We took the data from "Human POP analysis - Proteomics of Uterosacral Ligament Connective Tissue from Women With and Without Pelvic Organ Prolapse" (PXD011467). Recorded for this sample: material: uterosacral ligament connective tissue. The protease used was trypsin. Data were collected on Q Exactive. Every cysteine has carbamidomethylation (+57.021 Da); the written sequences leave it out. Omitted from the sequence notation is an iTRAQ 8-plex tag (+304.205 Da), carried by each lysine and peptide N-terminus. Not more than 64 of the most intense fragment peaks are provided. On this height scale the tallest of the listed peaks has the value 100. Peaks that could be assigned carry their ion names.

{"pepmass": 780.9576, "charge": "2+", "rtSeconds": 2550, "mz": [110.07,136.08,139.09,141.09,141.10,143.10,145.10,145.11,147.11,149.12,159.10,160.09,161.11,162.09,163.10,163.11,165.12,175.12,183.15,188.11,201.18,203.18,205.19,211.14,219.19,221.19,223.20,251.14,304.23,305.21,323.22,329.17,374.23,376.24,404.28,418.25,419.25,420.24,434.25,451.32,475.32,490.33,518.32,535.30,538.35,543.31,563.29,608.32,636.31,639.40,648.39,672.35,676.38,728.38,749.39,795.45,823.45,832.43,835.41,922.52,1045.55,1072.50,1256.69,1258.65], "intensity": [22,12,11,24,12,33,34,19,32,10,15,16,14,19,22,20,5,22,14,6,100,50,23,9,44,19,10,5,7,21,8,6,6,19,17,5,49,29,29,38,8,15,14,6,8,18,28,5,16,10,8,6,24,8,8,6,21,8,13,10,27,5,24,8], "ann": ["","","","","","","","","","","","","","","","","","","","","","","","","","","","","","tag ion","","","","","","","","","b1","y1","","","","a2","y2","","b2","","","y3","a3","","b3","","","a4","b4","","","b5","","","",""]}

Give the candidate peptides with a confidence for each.
#1 EELFVTSK: near certain, 99%

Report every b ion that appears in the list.
b1, b2, b3, b4 and b5.

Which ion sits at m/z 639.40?
The signal at m/z 639.40 is annotated y3: the last 3 residues (TSK), charge 1+.